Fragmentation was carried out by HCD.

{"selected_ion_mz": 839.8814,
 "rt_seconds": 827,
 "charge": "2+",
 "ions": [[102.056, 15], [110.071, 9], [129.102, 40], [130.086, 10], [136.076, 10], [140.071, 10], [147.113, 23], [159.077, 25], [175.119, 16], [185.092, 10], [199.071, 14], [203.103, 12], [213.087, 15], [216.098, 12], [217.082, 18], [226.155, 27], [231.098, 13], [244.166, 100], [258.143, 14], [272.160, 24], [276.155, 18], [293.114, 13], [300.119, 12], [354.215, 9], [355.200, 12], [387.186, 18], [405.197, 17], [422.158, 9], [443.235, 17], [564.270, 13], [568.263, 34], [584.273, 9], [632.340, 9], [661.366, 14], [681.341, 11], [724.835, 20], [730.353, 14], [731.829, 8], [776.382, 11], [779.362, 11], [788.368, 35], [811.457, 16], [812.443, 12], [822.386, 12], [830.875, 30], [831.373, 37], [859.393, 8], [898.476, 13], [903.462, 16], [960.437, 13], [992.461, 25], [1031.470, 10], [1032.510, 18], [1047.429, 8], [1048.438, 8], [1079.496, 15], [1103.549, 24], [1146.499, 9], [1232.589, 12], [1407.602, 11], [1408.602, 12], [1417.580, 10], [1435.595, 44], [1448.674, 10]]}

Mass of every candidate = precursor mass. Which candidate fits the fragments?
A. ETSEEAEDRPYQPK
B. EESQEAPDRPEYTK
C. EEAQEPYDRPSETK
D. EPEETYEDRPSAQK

A, which is ETSEEAEDRPYQPK. Matched b and y ions: 12 for A, 1 for B, 1 for C and 1 for D.

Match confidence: almost certain
Ion assignments: y2 at 244.17, b12 at 1435.60, y1-H2O at 129.10, parent-NH3(2+) at 831.37, parent-H2O(2+) at 830.88, y2-H2O at 226.16, y9 at 1103.55, y1 at 147.11, y12(2+) at 724.84, int. SE at 217.08, y8 at 1032.51, y7-H2O(2+) at 443.24, y7 at 903.46, b2-H2O at 213.09, a1 at 102.06, int. SE-H2O at 199.07, b2 at 231.10, y10 at 1232.59, b3-H2O at 300.12, a12 iso1 at 1408.60, a2 at 203.10, y3-NH3 at 355.20, a12 at 1407.60, y12 at 1448.67, imm Y at 136.08, b12-H2O at 1417.58, y1-NH3 at 130.09, y3-H2O at 354.22, y5 at 632.34, b9 iso1 at 1048.44, b9 at 1047.43